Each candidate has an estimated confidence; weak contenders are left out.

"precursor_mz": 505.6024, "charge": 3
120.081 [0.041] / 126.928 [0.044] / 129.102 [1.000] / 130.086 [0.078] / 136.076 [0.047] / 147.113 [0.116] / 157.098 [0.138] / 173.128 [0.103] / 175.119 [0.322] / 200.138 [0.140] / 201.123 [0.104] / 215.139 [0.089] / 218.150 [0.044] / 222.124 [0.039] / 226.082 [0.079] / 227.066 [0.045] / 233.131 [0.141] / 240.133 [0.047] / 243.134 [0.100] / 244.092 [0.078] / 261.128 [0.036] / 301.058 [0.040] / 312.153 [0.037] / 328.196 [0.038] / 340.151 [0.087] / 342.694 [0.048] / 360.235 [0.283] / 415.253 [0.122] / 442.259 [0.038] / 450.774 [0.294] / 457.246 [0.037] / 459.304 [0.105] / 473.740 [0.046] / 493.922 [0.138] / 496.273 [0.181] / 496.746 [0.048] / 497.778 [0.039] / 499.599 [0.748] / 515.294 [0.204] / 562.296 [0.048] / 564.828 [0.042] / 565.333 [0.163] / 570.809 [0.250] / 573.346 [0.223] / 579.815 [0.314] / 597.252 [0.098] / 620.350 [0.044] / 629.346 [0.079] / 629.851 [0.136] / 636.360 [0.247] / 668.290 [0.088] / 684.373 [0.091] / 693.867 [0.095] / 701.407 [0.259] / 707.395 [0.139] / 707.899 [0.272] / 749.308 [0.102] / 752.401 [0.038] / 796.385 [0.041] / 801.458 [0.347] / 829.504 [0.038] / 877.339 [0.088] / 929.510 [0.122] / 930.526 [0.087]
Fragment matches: [(129.102, "VG-CO internal"), (499.599, "precursor-H2O(3+)"), (175.119, "y1"), (579.815, "y10(2+)"), (450.774, "y8(2+)"), (360.235, "y3"), (701.407, "y6"), (570.809, "y10-H2O(2+)"), (636.360, "y11(2+)"), (573.346, "y5"), (515.294, "y9(2+)"), (200.138, "AK internal"), (157.098, "VG internal"), (415.253, "y7(2+)"), (459.304, "y4"), (243.134, "LE internal"), (597.252, "b5-H2O"), (693.867, "y12(2+)"), (684.373, "y6-NH3"), (215.139, "LE-CO internal"), (668.290, "b6-H2O"), (340.151, "b3-NH3"), (226.082, "b2-H2O"), (244.092, "b2"), (342.694, "y6-NH3(2+)"), (227.066, "b2-NH3"), (796.385, "b7-H2O"), (328.196, "AKQ internal"), (829.504, "y7"), (442.259, "y8-NH3(2+)")]
Candidate peptides:
#1 QDLEEAKQNVGKR - near certain, 99%
Calculated monoisotopic mass: 1513.7849 Da | Intensity explained: 65% | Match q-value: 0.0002 | Protein's organism: Stylophora pistillata | Measured neutral mass: 1513.785 Da | Order not fixed by the main ion series: G11-K12

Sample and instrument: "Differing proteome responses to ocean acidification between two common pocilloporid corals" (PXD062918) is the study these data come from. The sample under study is from Stylophora pistillata. Sample details: material: whole body tissue; treatment: seawater pCO2 ~940 ppm; time: 62 days; medium: seawater at 28 C; method: Q Exactive HF, label-free. The proteins were cleaved with trypsin. Fragmentation by HCD.